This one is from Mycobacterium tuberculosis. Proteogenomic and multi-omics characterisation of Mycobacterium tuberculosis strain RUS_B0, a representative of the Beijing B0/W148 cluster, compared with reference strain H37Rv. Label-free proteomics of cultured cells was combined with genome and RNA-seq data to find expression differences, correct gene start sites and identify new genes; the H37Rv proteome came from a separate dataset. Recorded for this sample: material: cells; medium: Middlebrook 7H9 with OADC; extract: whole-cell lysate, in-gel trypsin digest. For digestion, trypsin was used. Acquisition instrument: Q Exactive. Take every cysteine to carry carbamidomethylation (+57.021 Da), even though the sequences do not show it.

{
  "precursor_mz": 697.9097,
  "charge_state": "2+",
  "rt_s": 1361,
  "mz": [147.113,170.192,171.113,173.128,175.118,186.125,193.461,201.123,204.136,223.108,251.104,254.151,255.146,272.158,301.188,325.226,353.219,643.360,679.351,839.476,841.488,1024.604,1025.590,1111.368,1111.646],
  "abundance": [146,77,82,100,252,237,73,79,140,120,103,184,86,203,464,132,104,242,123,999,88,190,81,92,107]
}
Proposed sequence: IGTVGKPVPGNSLR
Probability correct: 90%
Other candidates: nothing close
Calculated mass: 1393.8041 Da
Bond coverage: 6 of 13
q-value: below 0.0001
From protein: Long-chain-fatty-acid--CoA ligase FadD15 (fadD15, O53521)
Neutral mass: 1393.805 Da
Fragment annotation: {"b2": 171.113, "internal TV-CO": 173.128, "y1": 175.118, "internal GK": 186.125, "internal TV": 201.123, "b3-H2O": 254.151, "b3": 272.158, "internal KPV": 325.226, "b4-H2O": 353.219, "y6": 643.360, "y8": 839.476, "y10": 1024.604}